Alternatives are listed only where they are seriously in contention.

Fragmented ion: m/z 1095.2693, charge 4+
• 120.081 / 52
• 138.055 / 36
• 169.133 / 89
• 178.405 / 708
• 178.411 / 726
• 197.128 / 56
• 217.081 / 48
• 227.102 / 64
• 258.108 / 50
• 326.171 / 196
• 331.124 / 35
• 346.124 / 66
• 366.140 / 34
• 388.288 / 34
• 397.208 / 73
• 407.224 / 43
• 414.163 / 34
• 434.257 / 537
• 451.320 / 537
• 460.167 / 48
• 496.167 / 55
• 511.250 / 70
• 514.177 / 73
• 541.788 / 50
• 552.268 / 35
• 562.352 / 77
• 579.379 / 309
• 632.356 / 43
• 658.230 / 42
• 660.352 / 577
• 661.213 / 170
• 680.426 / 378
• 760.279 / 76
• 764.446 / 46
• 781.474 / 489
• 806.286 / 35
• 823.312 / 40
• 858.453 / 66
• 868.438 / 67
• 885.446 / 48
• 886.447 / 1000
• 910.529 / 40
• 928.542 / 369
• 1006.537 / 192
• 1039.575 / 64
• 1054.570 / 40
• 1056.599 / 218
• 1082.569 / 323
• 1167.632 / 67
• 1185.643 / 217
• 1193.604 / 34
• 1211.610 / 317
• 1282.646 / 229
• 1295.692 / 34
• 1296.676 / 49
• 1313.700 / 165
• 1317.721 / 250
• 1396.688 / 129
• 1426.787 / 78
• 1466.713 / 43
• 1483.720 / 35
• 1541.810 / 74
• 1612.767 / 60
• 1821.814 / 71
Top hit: [TMTpro]-EPEPEPVEANSEESDSVFSENTEDLQEQFTTQK[TMTpro]
Certainty: firm
Error: +1.2 ppm | Explained intensity: 73% | Cleavages seen: 19 of 32 | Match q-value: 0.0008 | Protein match: Transport and Golgi organization protein 1 homolog (MIA3, Q5JRA6) | Residues: 176-208 | Precursor neutral mass: 4377.048 Da
Annotated peaks: F immonium = 120.081 | internal PV-CO = 169.133 | internal PV = 197.128 | internal SE = 217.081 | internal PE = 227.102 | internal QE = 258.108 | internal EPV = 326.171 | internal NSE = 331.124 | internal SEE = 346.124 | internal PVEA = 397.208 | b1 = 434.257 | y1 = 451.320 | internal NSEE = 460.167 | internal PVEAN = 511.250 | internal PEPVE = 552.268 | y2-NH3 = 562.352 | y2 = 579.379 | a3 = 632.356 | b3 = 660.352 | y3 = 680.426 | y4-NH3 = 764.446 | y4 = 781.474 | a5 = 858.453 | b5-H2O = 868.438 | b5 = 886.447 | y5-H2O = 910.529 | y5 = 928.542 | y6-NH3 = 1039.575 | a7 = 1054.570 | y6 = 1056.599 | b7 = 1082.569 | y7-H2O = 1167.632 | y7 = 1185.643 | b8-H2O = 1193.604 | b8 = 1211.610 | b9 = 1282.646 | y8-H2O = 1295.692 | y8-NH3 = 1296.676 | y8 = 1313.700 | b10 = 1396.688 | y9 = 1426.787 | b11 = 1483.720 | y10 = 1541.810 | b12 = 1612.767

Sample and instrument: The biological material was derived from Homo sapiens. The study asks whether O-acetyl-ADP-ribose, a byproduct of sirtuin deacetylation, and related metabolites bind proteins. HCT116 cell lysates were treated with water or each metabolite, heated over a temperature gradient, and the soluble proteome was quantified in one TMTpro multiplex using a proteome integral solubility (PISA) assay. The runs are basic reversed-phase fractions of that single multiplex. Sample details: strain: HCT116; material: cell lysate; extract: soluble fraction after 48-58 °C heat gradient; multiplexed treatments: water control, O-acetyl-ADP-ribose, ADP-ribose, nicotinamide, NAD, AMP (1 mM each). Digestion of the proteins employed trypsin. Acquisition: HCD on Orbitrap Fusion Lumos.